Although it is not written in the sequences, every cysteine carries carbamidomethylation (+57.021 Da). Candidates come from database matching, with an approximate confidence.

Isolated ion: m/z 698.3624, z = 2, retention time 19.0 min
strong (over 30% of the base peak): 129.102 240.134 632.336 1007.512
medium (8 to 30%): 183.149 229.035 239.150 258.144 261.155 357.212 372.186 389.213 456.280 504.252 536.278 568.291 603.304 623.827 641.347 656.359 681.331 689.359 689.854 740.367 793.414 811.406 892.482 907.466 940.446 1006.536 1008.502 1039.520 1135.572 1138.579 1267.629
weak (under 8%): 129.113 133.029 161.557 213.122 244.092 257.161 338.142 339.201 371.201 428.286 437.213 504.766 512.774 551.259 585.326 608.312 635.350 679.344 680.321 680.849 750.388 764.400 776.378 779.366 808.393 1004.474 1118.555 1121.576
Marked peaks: [(261.155, "y2"), (389.213, "y3"), (603.304, "y5"), (740.367, "y6"), (811.406, "y7"), (940.446, "y8"), (1039.520, "y9"), (1138.579, "y10"), (1267.629, "y11"), (258.144, "b2"), (357.212, "b3"), (456.280, "b4"), (585.326, "b5"), (656.359, "b6"), (793.414, "b7"), (892.482, "b8"), (1007.512, "b9"), (1135.572, "b10"), (568.291, "b10^2"), (632.336, "b11^2"), (371.201, "y3-18"), (372.186, "y3-17"), (240.134, "b2-18"), (339.201, "b3-18"), (1118.555, "b10-17"), (623.827, "b11-17^2"), (428.286, "a4"), (689.359, "p-18^2"), (689.854, "p-17^2"), (244.092, "internal DQ"), (257.161, "internal QK"), (437.213, "internal VEAH")]
Ranking:
- KEVVEAHVDQKN	0.99
Modified residues: none
Monoisotopic mass: 1394.7154 Da
Error: -3.7 ppm
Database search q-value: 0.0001
Protein's organism: Homo sapiens
Observed mass: 1394.710 Da
Residues whose order the peaks leave open: none

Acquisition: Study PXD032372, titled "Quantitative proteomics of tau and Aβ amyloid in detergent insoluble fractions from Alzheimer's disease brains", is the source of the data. Sample: Homo sapiens. The sample: material: frontal cortex; clinical group: Alzheimer's disease. Proteins were cut into peptides with Lys-N. Acquisition details: instrument Orbitrap Eclipse, fragmentation HCD.